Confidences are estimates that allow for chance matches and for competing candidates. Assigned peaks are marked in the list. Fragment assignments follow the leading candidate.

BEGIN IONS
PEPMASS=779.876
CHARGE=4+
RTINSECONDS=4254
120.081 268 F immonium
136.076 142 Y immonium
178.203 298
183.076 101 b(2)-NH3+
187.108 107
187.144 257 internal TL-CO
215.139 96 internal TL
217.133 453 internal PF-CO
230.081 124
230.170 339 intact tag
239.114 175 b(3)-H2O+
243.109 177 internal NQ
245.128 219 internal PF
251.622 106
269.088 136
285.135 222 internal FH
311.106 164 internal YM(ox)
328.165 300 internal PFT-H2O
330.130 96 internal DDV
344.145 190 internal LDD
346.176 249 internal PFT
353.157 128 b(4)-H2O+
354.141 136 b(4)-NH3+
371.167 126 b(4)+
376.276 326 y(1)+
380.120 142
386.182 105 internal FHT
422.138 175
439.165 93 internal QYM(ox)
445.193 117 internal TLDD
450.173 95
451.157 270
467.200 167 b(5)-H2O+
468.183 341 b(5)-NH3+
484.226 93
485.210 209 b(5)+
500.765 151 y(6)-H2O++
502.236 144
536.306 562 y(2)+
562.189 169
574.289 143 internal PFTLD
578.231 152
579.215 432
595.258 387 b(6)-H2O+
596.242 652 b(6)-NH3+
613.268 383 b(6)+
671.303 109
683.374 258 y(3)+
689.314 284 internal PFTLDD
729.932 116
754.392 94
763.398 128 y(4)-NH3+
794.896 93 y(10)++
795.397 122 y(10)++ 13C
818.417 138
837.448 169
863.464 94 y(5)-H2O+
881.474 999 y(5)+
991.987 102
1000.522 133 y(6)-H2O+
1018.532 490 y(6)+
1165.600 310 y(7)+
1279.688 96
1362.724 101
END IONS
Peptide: QAGNNQPFTLDDVQYM(ox)IFHTPFC(cam)K(tmt)
Confidence in the match: 0.90
Bond coverage: 10 of 23; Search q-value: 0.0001; Source protein: Hydroxymethylglutaryl-CoA synthase, mitochondrial (Hmgcs2, P54869); Protein positions: 283-306; Measured neutral mass: 3115.475 Da; Order not fixed by the main ion series: Q1-N4, P7-Q14, Y15-I17, T20-P21

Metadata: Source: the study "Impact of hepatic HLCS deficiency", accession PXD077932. The sample is from Mus musculus. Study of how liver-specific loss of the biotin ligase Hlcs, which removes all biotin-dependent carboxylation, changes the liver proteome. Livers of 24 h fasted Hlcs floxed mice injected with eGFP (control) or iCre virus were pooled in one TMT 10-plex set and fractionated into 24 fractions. Recorded for this sample: run type: fraction series; material: liver; genotype: Hlcs floxed; time: 24 h fasted; tmt mix: eGFP-injected control and iCre-injected Hlcs liver knockout; fraction: 6. The digesting enzyme was trypsin. Setup: Orbitrap Fusion Lumos, HCD.